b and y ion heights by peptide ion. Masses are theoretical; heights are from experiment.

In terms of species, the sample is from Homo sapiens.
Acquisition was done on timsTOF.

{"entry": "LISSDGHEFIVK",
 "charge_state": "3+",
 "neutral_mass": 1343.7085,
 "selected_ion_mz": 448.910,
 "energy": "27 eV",
 "masses": [227.175, 359.265, 415.232, 472.745, 506.334, 516.261, 516.266, 559.777, 616.320, 635.376, 710.347, 772.435, 829.457, 944.484, 986.458],
 "heights": [698, 655, 856, 619, 619, 568, 878, 1000, 540, 619, 288, 230, 705, 626, 640],
 "ann": ["b(2)", "y(3)", "y(7)++", "y(8)++", "y(4)", "y(9)++", "b(5)", "y(10)++", "y(11)++", "y(5)", "b(7)", "y(6)", "y(7)", "y(8)", "b(9)"]}

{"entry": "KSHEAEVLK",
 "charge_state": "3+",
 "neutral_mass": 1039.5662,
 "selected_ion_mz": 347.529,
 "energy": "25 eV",
 "masses": [260.197, 353.193, 359.265, 482.236, 488.308, 553.273, 559.345, 682.315, 688.388, 781.384],
 "heights": [534, 578, 621, 491, 1000, 925, 633, 578, 397, 497],
 "ann": ["y(2)", "b(3)", "y(3)", "b(4)", "y(4)", "b(5)", "y(5)", "b(6)", "y(6)", "b(7)"]}

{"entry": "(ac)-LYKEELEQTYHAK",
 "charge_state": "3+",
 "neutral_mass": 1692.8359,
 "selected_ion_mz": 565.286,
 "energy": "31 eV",
 "masses": [218.150, 319.165, 353.176, 355.209, 374.193, 409.718, 474.240, 518.272, 576.303, 619.320, 624.299, 670.324, 688.346, 705.345, 738.854, 747.378, 769.878, 774.372, 818.429, 876.421, 947.472, 989.505, 1118.548, 1247.590],
 "heights": [295, 599, 527, 536, 405, 392, 975, 485, 224, 776, 502, 338, 430, 481, 342, 1000, 401, 422, 300, 291, 177, 156, 177, 152],
 "ann": ["y(2)", "b(2)", "b(5)++", "y(3)", "y(6)++", "b(6)++", "b(7)++", "y(4)", "b(4)", "y(5)", "y(10)++", "b(10)++", "y(11)++", "b(5)", "b(11)++", "y(6)", "y(12)++", "b(12)++", "b(6)", "y(7)", "b(7)", "y(8)", "y(9)", "y(10)"]}

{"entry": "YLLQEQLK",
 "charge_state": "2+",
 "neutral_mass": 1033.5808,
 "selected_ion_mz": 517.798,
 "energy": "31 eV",
 "masses": [260.197, 277.155, 388.255, 390.239, 517.298, 518.297, 645.357, 647.340, 758.441, 775.398, 871.525, 888.483],
 "heights": [126, 69, 124, 89, 168, 95, 1000, 59, 488, 122, 376, 45],
 "ann": ["y(2)", "b(2)", "y(3)", "b(3)", "y(4)", "b(4)", "y(5)", "b(5)", "y(6)", "b(6)", "y(7)", "b(7)"]}

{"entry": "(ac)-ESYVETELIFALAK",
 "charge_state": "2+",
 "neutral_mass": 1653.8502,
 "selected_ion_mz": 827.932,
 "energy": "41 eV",
 "masses": [259.092, 331.234, 402.271, 422.156, 521.224, 549.340, 650.267, 662.424, 751.314, 775.508, 880.357, 904.550, 993.441, 1005.598, 1106.525, 1134.641, 1233.709, 1253.594, 1396.772],
 "heights": [658, 397, 402, 840, 1000, 822, 680, 306, 498, 708, 429, 475, 393, 712, 411, 726, 402, 228, 265],
 "ann": ["b(2)", "y(3)", "y(4)", "b(3)", "b(4)", "y(5)", "b(5)", "y(6)", "b(6)", "y(7)", "b(7)", "y(8)", "b(8)", "y(9)", "b(9)", "y(10)", "y(11)", "b(10)", "y(12)"]}

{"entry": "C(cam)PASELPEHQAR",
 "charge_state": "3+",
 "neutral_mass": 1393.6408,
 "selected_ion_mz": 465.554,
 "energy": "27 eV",
 "masses": [246.156, 256.140, 320.662, 329.128, 369.188, 374.215, 416.160, 425.730, 490.251, 511.274, 533.767, 545.202, 569.286, 575.253, 617.812, 640.316, 658.286, 737.369, 755.339, 850.453, 979.496, 1066.528],
 "heights": [553, 739, 367, 402, 955, 583, 498, 422, 332, 643, 437, 462, 739, 156, 457, 246, 221, 1000, 734, 322, 357, 241],
 "ann": ["y(2)", "y(4)++", "y(5)++", "b(3)", "y(6)++", "y(3)", "b(4)", "y(7)++", "y(8)++", "y(4)", "y(9)++", "b(5)", "y(10)++", "b(10)++", "y(11)++", "y(5)", "b(6)", "y(6)", "b(7)", "y(7)", "y(8)", "y(9)"]}

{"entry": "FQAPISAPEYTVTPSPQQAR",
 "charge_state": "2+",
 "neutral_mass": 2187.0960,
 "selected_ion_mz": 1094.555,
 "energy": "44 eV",
 "masses": [557.308, 599.326, 715.377, 783.411, 884.458, 941.473, 1084.575, 1104.536, 1304.652, 1405.700, 1473.733, 1502.753],
 "heights": [1000, 336, 358, 403, 269, 522, 388, 194, 388, 246, 552, 806],
 "ann": ["b(5)", "y(5)", "b(7)", "y(7)", "y(8)", "b(9)", "y(10)", "b(10)", "b(12)", "b(13)", "y(13)", "b(14)"]}

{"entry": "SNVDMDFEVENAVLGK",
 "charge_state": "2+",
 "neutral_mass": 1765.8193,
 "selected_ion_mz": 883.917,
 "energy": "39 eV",
 "masses": [202.082, 204.134, 301.151, 317.218, 416.178, 416.287, 487.324, 547.218, 601.367, 662.245, 730.409, 809.313, 829.478, 938.356, 958.520, 1037.424, 1105.589, 1166.467, 1220.616, 1351.547, 1351.656, 1450.615, 1466.683, 1563.700, 1565.752, 1620.721],
 "heights": [552, 132, 1000, 708, 701, 608, 238, 217, 470, 431, 904, 142, 573, 263, 395, 171, 249, 164, 334, 210, 246, 149, 217, 281, 139, 117],
 "ann": ["b(2)", "y(2)", "b(3)", "y(3)", "b(4)", "y(4)", "y(5)", "b(5)", "y(6)", "b(6)", "y(7)", "b(7)", "y(8)", "b(8)", "y(9)", "b(9)", "y(10)", "b(10)", "y(11)", "b(12)", "y(12)", "b(13)", "y(13)", "b(14)", "y(14)", "b(15)"]}

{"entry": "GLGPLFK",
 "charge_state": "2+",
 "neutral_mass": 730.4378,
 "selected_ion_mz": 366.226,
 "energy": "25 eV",
 "masses": [294.181, 407.265, 438.271, 504.318, 561.340, 674.424],
 "heights": [95, 129, 18, 219, 1000, 64],
 "ann": ["y(2)", "y(3)", "b(5)", "y(4)", "y(5)", "y(6)"]}

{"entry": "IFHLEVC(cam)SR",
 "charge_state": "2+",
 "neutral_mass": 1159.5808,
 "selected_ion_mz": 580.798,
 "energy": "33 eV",
 "masses": [262.151, 398.219, 422.182, 511.303, 521.250, 640.345, 650.293, 739.414, 763.377, 899.444, 900.436, 1047.504],
 "heights": [309, 376, 289, 194, 266, 350, 934, 113, 1000, 156, 324, 90],
 "ann": ["y(2)", "b(3)", "y(3)", "b(4)", "y(4)", "b(5)", "y(5)", "b(6)", "y(6)", "b(7)", "y(7)", "y(8)"]}

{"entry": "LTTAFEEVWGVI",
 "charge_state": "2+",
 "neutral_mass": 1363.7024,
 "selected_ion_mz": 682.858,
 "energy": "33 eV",
 "masses": [288.192, 316.187, 387.224, 474.271, 534.292, 663.335, 702.382, 792.377, 831.425, 891.446, 1077.525, 1134.547],
 "heights": [493, 1000, 486, 348, 688, 435, 333, 558, 181, 486, 500, 217],
 "ann": ["y(3)", "b(3)", "b(4)", "y(4)", "b(5)", "b(6)", "y(6)", "b(7)", "y(7)", "b(8)", "b(9)", "b(10)"]}

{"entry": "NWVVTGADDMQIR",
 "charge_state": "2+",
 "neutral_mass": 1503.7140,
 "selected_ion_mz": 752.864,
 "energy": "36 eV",
 "masses": [288.203, 301.130, 400.198, 416.262, 499.266, 547.302, 600.314, 657.336, 662.329, 728.373, 777.356, 848.393, 905.415, 1006.462, 1089.467, 1105.531, 1204.599],
 "heights": [109, 335, 1000, 135, 549, 267, 202, 139, 113, 178, 309, 103, 392, 382, 206, 414, 59],
 "ann": ["y(2)", "b(2)", "b(3)", "y(3)", "b(4)", "y(4)", "b(5)", "b(6)", "y(5)", "b(7)", "y(6)", "y(7)", "y(8)", "y(9)", "b(10)", "y(10)", "y(11)"]}

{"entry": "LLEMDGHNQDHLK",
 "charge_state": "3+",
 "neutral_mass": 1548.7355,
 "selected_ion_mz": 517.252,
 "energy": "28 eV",
 "masses": [397.256, 446.225, 474.736, 512.283, 532.249, 597.770, 640.341, 662.291, 718.833, 754.384, 891.443, 948.465, 1063.492, 1153.494],
 "heights": [446, 560, 674, 286, 480, 674, 177, 714, 1000, 514, 314, 229, 160, 303],
 "ann": ["y(3)", "y(7)++", "y(8)++", "y(4)", "y(9)++", "y(10)++", "y(5)", "y(11)++", "y(12)++", "y(6)", "y(7)", "y(8)", "y(9)", "b(10)"]}